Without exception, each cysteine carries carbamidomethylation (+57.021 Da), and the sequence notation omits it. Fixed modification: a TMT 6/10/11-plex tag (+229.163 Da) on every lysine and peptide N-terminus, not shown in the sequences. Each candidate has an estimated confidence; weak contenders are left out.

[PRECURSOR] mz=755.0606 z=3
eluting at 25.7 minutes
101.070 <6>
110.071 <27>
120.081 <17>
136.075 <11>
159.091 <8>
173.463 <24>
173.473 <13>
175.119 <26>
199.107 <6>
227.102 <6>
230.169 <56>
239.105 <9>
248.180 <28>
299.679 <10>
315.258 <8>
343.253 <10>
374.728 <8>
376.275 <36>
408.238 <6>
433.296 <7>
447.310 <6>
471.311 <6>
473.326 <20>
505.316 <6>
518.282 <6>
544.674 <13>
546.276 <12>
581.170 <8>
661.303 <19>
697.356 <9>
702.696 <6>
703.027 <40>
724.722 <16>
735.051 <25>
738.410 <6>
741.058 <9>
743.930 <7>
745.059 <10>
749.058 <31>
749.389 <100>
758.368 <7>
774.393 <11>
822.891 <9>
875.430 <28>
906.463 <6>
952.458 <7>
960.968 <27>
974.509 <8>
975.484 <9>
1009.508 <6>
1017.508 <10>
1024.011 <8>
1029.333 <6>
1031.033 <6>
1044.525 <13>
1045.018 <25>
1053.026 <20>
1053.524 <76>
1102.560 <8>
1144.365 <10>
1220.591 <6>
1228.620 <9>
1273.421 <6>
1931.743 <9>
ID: none found

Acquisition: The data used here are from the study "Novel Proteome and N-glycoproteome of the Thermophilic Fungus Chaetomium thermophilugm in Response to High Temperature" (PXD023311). Origin (species): Thermochaetoides thermophila. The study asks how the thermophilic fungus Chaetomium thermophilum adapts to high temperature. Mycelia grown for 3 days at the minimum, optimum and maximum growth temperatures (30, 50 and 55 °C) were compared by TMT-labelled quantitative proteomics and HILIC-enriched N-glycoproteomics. Recorded for this sample: strain: CGMCC 3.17990; material: mycelium; medium: CCM medium; time: 3 days growth; temperature: 30, 50 and 55 °C mixed in one TMT set; fraction: 6. Proteins were proteolysed with trypsin. Setup: Q Exactive Plus, HCD.